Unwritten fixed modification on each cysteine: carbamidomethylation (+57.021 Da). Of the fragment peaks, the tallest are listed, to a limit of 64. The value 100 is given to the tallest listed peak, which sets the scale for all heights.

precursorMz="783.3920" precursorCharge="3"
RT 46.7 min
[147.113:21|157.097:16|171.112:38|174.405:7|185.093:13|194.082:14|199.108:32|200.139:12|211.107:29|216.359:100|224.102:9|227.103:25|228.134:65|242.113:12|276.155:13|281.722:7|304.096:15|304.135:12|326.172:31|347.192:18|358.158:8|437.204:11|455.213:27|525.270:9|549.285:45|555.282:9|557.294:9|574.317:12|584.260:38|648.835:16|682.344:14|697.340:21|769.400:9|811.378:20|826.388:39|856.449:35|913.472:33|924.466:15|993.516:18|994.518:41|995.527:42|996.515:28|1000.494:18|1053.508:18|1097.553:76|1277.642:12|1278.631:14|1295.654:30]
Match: VQPEVEELEPTPSGPGQQVAEK, very high, 99%
Calculated mass: 2347.1543 Da
Error: -0.1 ppm
Intensity explained: 66%
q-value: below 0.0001
Protein's organism: Bos taurus
Assignments:
y1: 147.113
int. PS-CO: 157.097
int. VA: 171.112
int. PS: 185.093
int. PT: 199.108
a2: 200.139
b2-NH3: 211.107
int. PSG-H2O: 224.102
int. PE: 227.103
b2: 228.134
int. PSG: 242.113
y2: 276.155
int. PEV: 326.172
y3: 347.192
int. EVE: 358.158
b4-NH3: 437.204
int. PEVE: 455.213
y11²⁺: 549.285
y5-NH3: 557.294
y5: 574.317
b6: 682.344
int. PEVEEL: 697.340
y15²⁺: 769.400
b7: 811.378
y8: 856.449
y9: 913.472
b8: 924.466
y10: 1000.494
b9: 1053.508
y11: 1097.553
y13-H2O: 1277.642
y13-NH3: 1278.631
y13: 1295.654

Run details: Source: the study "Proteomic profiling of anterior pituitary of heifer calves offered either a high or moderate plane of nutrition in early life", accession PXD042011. Organism(s): Bos taurus. The study asks how an enhanced plane of nutrition in early life affects the anterior pituitary proteome of heifer calves. Calves were fed a high or moderate plane of nutrition from 3 to 21 weeks of age. Anterior pituitary tissue was then harvested for label-free proteomics. Conditions of this sample: material: anterior pituitary; time: 21 weeks of age. Enzyme: trypsin. Note that the data were acquired on Q Exactive HF with HCD fragmentation.